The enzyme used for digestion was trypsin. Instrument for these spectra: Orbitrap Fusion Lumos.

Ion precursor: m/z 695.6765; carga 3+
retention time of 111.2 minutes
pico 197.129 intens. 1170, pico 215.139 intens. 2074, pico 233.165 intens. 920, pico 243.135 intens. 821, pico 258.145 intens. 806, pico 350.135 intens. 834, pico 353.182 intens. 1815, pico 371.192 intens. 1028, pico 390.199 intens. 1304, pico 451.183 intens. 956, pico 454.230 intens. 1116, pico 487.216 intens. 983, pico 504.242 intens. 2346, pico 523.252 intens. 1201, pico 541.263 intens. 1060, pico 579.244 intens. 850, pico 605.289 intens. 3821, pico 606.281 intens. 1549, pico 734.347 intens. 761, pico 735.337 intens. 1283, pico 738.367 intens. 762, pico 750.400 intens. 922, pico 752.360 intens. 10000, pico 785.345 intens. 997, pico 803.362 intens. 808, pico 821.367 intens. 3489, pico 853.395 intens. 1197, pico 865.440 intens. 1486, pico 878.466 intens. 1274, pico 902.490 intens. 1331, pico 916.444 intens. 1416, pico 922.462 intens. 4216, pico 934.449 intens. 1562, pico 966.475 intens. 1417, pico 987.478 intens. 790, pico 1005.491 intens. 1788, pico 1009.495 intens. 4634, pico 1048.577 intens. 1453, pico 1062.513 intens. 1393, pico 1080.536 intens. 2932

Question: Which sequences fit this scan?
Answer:
1) EIQTSFDLAASGIFTNNEK (confidence 0.99)

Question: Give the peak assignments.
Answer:
y3	390.199
y4	504.242
y5	605.289
y6	752.360
y7	865.440
y8	922.462
y9	1009.495
y10	1080.536
b2	243.135
b3	371.192
b7	821.367
b8	934.449
b9	1005.491
y2-H2O	258.145
y4-NH3	487.216
y6-H2O	734.347
y6-NH3	735.337
y10-H2O	1062.513
b3-H2O	353.182
b4-H2O	454.230
b5-H2O	541.263
b7-H2O	803.362
b8-H2O	916.444
b9-H2O	987.478
a2	215.139
SFD internal	350.135
TSFD internal	451.183

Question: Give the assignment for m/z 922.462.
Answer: At m/z 922.462 the ion is y8, which denotes the last 8 residues (GIFTNNEK), charge 1+.

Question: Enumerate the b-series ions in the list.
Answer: b2, b3, b7, b8 and b9.

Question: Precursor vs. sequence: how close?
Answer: Since the calculated m/z is 695.6760, the error works out to +0.7 ppm.

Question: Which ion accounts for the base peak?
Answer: m/z: 752.360 | Ion: y6 | Description: the last 6 residues (FTNNEK), charge 1+